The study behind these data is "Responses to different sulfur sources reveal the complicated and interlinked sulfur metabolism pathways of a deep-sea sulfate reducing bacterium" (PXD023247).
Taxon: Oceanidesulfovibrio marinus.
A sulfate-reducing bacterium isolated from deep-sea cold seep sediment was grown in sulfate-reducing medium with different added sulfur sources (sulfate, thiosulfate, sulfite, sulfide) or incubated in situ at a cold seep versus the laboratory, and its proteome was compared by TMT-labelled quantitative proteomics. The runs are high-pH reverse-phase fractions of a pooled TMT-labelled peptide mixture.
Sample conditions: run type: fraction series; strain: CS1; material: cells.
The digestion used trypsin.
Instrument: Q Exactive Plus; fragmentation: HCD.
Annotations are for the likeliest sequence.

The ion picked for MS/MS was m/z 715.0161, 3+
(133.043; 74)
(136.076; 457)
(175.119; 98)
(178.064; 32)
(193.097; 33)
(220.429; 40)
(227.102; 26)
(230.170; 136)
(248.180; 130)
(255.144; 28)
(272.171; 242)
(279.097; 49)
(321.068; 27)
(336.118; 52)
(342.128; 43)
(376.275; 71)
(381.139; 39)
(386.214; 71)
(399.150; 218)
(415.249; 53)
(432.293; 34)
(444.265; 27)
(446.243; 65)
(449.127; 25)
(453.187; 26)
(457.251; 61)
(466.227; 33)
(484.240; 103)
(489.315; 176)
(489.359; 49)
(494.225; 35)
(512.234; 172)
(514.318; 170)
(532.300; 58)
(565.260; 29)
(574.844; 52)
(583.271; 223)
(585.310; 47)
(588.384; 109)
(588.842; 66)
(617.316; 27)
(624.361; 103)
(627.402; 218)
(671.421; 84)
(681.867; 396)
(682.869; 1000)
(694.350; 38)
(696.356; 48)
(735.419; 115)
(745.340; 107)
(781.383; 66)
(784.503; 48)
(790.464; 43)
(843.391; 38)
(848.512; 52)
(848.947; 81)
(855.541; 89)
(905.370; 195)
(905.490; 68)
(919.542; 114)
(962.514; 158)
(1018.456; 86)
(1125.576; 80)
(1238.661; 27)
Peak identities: 175.119: y1 +R | 272.171: y2 +P | 386.214: y3 +N | 457.251: y4 +A | 585.310: y5 +Q | 745.340: y6 +C[+57.0215] | 905.370: y7 +C[+57.0215] | 453.187: y7(2+) | 1018.456: y8 +L | 415.249: b2 +[+229.1629]-GQ | 514.318: b3 +V | 627.402: b4 +L | 790.464: b5 +Y | 905.490: b6 +N[+0.9840] | 962.514: b7 +G | 1125.576: b8 +Y | 1238.661: b9 +L | 255.144: y2-17 | 336.118: internal-YN[+0.9840]G | 449.127: internal-C[+57.0215]C[+57.0215]Q | 133.043: imm. C(cam) | 136.076: imm. Y | 230.170: tag ion
Candidate: [+229.1629]-GQVLYN[+0.9840]GYLC[+57.0215]C[+57.0215]QANPR - very high
Mods: a TMT 6/10/11-plex tag on the N-terminus, deamidation on N6, carbamidomethylation on C10 and carbamidomethylation on C11 | Molecular formula: C89[13C]4H144N25[15N]O28S2 | Theoretical neutral mass: 2142.0189 Da | Share of listed intensity explained: 37% | Cleavages seen: 14 of 15 | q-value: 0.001 | Source protein: ABC transporter ATP-binding protein (DQK91_11760, A0A6P1ZJG6) | Neutral mass: 2142.026 Da | Order taken from the database: G1-Q2